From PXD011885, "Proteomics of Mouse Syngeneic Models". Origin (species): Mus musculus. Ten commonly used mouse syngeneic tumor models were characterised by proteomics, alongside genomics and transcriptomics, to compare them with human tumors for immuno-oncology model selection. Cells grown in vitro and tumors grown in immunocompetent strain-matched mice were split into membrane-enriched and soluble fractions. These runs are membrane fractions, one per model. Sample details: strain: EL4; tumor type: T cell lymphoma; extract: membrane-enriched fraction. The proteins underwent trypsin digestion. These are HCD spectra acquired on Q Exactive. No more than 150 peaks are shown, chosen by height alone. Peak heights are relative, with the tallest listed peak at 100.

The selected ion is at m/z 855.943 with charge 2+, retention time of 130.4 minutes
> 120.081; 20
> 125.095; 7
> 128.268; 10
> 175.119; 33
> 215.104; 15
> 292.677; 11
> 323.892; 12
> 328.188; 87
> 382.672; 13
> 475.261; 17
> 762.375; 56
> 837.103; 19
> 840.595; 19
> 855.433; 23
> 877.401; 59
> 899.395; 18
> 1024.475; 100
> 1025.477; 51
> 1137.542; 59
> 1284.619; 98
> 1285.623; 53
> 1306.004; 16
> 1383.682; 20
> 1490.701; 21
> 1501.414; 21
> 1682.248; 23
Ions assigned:
120.081: F immonium
175.119: y1
215.104: b2
328.188: b3
762.375: y7
877.401: y8
1024.475: y9
1025.477: y9 13C
1137.542: y10
1284.619: y11
1285.623: y11 13C
1383.682: y12
Best hit: VDLVFLFDGSQSLDR
Probability: 0.99
Elemental formula: C77H119N19O25
Matched intensity: 74%
Protein: Integrin alpha-L (Itgal, P24063)
Neutral mass: 1709.871 Da
Order taken from the database: V1-D2, G9-D14